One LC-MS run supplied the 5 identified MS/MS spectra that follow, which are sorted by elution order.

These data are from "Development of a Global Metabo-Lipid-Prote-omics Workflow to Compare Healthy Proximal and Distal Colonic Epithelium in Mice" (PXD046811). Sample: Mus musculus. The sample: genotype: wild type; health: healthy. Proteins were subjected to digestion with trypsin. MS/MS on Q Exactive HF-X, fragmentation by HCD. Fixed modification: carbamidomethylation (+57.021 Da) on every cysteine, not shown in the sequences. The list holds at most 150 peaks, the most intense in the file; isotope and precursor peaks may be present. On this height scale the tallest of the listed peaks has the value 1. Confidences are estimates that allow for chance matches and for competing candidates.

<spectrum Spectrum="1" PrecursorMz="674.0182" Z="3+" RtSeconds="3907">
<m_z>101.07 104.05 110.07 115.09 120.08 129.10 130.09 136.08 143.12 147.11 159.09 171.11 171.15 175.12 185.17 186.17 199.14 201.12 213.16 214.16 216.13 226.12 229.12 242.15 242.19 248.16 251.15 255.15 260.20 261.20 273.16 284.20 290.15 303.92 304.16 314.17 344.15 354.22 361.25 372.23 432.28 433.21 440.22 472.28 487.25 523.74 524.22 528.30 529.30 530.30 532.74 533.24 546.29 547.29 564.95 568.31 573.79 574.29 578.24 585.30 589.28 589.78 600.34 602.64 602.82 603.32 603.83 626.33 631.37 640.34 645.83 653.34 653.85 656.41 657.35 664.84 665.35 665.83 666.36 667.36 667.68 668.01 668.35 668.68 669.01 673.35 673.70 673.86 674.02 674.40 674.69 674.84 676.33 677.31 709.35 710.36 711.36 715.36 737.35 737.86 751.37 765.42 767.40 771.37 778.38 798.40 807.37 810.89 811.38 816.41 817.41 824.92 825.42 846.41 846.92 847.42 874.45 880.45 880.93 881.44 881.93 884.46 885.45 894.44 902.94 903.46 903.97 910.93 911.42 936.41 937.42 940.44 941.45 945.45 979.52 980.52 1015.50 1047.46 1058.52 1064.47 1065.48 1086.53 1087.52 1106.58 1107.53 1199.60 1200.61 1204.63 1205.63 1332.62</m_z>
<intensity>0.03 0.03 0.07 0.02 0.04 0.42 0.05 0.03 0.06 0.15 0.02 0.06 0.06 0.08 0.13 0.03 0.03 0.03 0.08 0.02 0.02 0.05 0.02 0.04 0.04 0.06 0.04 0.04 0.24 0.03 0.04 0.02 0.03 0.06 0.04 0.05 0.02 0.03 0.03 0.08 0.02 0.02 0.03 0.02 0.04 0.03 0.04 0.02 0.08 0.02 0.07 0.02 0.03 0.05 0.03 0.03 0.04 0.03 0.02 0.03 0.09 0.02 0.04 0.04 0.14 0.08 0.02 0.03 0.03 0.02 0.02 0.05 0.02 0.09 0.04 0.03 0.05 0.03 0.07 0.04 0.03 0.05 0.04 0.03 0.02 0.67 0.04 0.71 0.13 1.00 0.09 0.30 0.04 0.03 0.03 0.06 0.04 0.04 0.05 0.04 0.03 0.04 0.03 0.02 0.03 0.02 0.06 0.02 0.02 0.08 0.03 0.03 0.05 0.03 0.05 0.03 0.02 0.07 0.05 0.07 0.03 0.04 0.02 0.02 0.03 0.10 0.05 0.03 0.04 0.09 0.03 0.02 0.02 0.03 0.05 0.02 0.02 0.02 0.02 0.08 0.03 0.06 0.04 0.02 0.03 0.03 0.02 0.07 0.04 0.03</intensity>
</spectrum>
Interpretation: GSKVDIDTPQVDVHGPDLK
Estimated probability: 0.99
Interpreted peaks: imm Q (101.07); imm H (110.07); y1-H2O (129.10); y1-NH3 (130.09); y1 (147.11); y2-H2O (242.19); b3-H2O (255.15); y2 (260.20); y2 isotope (261.20); b3 (273.16); internal VDV (314.17); internal DID (344.15); b4-H2O (354.22); b4 (372.23); internal PQVD (440.22); y4 (472.28); b5 (487.25); y5 (529.30); y5 isotope (530.30); y11 2+ (602.82); y11 2+ isotope (603.32); y11 2+ 2nd isotope (603.83); y12 2+ (653.34); y12 2+ isotope (653.85); y6 (666.36); y6 isotope (667.36); parent 3+ (674.02); b7 (715.36); y7 (765.42); y14 2+ (767.40); b8-H2O (798.40); b8 (816.41); b8 isotope (817.41); y15 2+ (824.92); y15 2+ isotope (825.42); y16 2+ (874.45); y8 (880.45); b17 2+ (880.93); b17 2+ isotope (881.44); y9 (979.52); y11 (1204.63); y11 isotope (1205.63)

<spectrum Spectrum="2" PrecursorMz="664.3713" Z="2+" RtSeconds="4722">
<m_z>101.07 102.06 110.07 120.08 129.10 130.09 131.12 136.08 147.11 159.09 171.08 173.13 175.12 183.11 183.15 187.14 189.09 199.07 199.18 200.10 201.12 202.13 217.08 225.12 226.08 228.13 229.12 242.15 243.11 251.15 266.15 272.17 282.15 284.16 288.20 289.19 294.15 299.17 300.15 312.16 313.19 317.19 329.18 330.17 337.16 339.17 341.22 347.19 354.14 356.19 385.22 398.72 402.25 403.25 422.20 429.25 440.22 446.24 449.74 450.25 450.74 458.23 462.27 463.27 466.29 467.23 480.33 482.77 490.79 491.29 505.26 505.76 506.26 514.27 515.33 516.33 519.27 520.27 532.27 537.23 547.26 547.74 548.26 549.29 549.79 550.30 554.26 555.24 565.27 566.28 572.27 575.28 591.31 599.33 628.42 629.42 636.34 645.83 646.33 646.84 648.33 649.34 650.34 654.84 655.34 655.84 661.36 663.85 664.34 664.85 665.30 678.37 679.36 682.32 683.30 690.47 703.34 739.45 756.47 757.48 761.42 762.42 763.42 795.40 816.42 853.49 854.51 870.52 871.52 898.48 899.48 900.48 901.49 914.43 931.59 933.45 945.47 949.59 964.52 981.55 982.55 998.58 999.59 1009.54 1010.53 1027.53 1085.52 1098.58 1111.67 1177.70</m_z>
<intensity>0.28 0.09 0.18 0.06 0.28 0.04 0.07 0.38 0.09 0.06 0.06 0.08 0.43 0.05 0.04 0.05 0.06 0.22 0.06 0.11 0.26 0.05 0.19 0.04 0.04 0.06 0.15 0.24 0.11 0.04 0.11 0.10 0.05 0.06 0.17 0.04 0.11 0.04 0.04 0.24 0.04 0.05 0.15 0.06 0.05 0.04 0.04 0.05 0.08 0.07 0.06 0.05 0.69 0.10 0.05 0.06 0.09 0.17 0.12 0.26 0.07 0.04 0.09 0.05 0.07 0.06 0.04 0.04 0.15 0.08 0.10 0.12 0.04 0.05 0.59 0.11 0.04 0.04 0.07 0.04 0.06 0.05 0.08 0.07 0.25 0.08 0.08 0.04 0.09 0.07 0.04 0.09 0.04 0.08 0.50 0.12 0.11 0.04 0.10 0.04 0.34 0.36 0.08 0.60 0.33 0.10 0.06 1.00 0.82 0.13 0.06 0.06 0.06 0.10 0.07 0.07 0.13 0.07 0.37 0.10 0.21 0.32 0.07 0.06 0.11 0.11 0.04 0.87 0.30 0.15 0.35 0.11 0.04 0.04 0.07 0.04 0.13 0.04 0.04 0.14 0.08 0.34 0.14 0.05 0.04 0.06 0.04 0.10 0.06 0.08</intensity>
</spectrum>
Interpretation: ESLQNQLINIR
Estimated probability: 0.99
Interpreted peaks: imm Q (101.07); a1 (102.06); y1 (175.12); a2 (189.09); b2-H2O (199.07); b2 (217.08); y2 (288.20); b3-H2O (312.16); internal SLQ (329.18); b3 (330.17); internal LIN (341.22); internal LQN (356.19); y3-NH3 (385.22); y3 (402.25); y3 isotope (403.25); b4-H2O (440.22); b4 (458.23); y4 (515.33); y4 isotope (516.33); b5-H2O (554.26); b5-NH3 (555.24); b5 (572.27); y5 (628.42); y5 isotope (629.42); b6-H2O (682.32); b6-NH3 (683.30); y6-NH3 (739.45); y6 (756.47); y6 isotope (757.48); b7-H2O (795.40); y7-NH3 (853.49); y7 (870.52); y7 isotope (871.52); y8-NH3 (981.55); y8-NH3 isotope (982.55); y8 (998.58); y8 isotope (999.59)

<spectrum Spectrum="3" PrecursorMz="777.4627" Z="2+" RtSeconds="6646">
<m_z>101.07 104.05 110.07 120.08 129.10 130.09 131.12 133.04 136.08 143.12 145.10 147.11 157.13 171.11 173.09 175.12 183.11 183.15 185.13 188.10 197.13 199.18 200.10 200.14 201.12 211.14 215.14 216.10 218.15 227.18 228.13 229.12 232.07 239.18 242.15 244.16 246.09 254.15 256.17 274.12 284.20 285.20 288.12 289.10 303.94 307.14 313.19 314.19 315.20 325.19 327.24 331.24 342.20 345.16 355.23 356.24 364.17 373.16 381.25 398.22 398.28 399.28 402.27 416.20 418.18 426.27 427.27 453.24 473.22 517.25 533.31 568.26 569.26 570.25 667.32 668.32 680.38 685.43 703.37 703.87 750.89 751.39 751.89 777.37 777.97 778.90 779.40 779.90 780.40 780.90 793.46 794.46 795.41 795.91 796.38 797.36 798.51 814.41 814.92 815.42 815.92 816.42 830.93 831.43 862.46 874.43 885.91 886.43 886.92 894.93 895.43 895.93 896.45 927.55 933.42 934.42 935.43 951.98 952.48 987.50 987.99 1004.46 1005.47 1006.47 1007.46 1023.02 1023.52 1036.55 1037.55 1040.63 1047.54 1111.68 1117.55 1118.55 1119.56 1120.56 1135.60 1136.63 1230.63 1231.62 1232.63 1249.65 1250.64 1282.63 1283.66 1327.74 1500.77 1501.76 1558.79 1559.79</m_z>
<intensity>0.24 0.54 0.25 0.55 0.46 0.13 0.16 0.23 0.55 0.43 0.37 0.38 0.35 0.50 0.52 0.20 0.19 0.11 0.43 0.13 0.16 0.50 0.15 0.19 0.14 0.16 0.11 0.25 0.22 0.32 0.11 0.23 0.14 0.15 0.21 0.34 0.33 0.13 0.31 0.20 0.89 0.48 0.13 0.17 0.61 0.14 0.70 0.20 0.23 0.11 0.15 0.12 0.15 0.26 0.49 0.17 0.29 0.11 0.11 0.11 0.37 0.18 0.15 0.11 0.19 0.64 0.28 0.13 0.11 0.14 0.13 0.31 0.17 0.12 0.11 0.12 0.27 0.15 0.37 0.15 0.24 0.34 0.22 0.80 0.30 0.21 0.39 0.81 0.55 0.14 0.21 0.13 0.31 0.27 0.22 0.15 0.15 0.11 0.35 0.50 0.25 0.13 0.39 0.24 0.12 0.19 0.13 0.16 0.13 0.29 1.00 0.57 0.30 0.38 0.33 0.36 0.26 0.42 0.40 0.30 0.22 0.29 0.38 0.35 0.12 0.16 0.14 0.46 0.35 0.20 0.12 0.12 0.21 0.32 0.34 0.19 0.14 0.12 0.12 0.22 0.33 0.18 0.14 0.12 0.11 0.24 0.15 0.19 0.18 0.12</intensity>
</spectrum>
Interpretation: LLTDALELTLGVAPK
Estimated probability: 0.90
Interpreted peaks: y1-H2O (129.10); y1-NH3 (130.09); y1 (147.11); a2 (199.18); b2 (227.18); y2 (244.16); y3 (315.20); y7 (685.43); y8 (798.51); y9 (927.55); y10 (1040.63); y11 (1111.68); y13 (1327.74)
Probable co-eluting peptide: GLIAAICAGPTALLAHEVGFGCK, 3+, precursor 776.07. Ions: b2 (171.11); b3 (284.20); y2 (307.14); b4 (355.23); y3 (364.17); b5 (426.27); y5 (568.26); y6 (667.32); y8 (933.42); y9 (1004.46); y10 (1117.55); y11 (1230.63)

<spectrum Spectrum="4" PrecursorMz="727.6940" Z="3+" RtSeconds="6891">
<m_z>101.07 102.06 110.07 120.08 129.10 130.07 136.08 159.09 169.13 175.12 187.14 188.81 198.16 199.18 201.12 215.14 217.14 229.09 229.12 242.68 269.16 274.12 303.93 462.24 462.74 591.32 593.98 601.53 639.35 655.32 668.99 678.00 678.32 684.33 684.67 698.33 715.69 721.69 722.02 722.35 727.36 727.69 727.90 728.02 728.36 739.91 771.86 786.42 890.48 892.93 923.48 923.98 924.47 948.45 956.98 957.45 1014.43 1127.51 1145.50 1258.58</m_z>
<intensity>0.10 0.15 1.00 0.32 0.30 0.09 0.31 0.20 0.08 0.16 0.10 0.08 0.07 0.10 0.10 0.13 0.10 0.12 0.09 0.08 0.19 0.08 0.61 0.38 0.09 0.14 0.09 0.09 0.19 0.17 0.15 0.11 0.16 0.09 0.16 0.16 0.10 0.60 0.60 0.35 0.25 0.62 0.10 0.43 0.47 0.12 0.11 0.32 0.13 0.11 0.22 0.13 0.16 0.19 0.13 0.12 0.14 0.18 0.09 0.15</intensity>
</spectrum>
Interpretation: ESGEHYEVTLLHFLQEHL
Estimated probability: 0.90
Interpreted peaks: imm Q (101.07); a1 (102.06); imm H (110.07); imm F (120.08); imm Y (136.08); internal TL-CO (187.14); internal VT (201.12); internal TL (215.14); internal EV (229.12); y2 (269.16); y7 2+ (462.24); y7 2+ isotope (462.74); y5 (639.35); b12 2+ (698.33); parent-H2O 3+ (721.69); parent-H2O 3+ isotope (722.02); parent-H2O 3+ 2nd isotope (722.35); parent 3+ (727.69); parent 3+ isotope (728.02); y12 2+ (739.91); b13 2+ (771.86); y6 (786.42); y7 (923.48); b16-NH3 2+ (948.45); b9-H2O (1014.43); b10-H2O (1127.51); b10 (1145.50); b11 (1258.58)

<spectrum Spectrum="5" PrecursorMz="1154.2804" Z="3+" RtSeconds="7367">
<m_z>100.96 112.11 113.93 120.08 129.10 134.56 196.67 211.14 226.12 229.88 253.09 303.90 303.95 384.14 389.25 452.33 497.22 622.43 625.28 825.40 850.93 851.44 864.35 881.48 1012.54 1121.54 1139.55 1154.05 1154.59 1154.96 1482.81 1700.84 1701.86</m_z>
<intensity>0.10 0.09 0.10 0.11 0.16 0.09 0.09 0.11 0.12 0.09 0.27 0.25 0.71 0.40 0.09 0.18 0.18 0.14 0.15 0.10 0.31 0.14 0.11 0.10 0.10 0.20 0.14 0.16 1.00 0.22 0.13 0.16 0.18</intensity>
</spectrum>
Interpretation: DHMIQSLQSVGLKPLIPQGSYFLIADISDFK
Estimated probability: 0.90
Interpreted peaks: imm F (120.08); y1-H2O (129.10); internal PL (211.14); internal PQ (226.12); b2 (253.09); b3 (384.14); internal LKPL (452.33); b4 (497.22); b5 (625.28); b7 (825.40); y15 2+ (850.93); y18 2+ (1012.54); b10-H2O (1121.54); b10 (1139.55); y27 2+ (1482.81); y15 (1700.84)